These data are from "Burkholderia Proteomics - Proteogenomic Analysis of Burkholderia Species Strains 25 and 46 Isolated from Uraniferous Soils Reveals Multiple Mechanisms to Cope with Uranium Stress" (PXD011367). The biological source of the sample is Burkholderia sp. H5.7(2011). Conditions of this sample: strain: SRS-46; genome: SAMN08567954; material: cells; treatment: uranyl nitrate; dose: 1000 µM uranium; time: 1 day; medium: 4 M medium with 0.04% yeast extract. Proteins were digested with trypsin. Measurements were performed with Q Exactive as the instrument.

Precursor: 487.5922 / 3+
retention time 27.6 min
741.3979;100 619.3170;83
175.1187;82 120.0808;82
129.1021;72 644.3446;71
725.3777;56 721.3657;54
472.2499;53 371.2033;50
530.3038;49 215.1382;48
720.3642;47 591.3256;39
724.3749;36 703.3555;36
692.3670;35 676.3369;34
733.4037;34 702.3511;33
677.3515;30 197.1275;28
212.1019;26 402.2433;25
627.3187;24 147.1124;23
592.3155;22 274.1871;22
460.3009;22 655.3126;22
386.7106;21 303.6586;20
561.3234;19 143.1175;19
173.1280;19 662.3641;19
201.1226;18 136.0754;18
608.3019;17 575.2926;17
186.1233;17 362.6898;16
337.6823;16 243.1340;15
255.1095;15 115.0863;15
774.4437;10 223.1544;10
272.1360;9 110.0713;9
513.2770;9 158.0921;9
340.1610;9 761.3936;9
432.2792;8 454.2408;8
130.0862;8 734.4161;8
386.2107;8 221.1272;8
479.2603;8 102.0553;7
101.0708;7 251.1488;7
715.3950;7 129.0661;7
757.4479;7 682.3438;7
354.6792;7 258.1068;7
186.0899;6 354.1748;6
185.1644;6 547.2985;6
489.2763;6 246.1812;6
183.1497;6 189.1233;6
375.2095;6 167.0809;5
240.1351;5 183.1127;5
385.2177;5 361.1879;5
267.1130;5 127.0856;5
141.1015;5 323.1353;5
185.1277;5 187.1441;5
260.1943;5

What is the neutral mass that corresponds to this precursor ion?
The expression (m/z − 1.00728) × 3 evaluates to 1459.755 Da.

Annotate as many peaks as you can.
y6 741.3979 | b5 619.3170 | y1 175.1187 | imm F 120.0808 | y5 644.3446 | b4 472.2499 | b3 371.2033 | y4 530.3038 | b6 720.3642 | a5 591.3256 | y6-17 724.3749 | a6 692.3670 | b6-18 702.3511 | internal PN 212.1019 | y3 402.2433 | y5-17 627.3187 | y2 274.1871 | internal VT-28 173.1280 | internal VT 201.1226 | y6-17(2+) 362.6898 | b2-17 255.1095 | b2 272.1360 | y4-17 513.2770 | y1-17 158.0921 | internal PNQ 340.1610 | b4-18 454.2408 | imm Q 101.0708 | b3-17 354.1748 | internal VT-18 183.1127 | y3-17 385.2177

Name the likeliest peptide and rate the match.
- DRVTFTPNQQVR, 99%

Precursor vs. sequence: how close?
Theoretical m/z 487.5917; mass error +1.1 ppm.

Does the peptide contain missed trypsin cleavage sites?
1 missed, following R2.

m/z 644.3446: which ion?
m/z 644.3446, ion y5, the last 5 residues (NQQVR), charge 1+.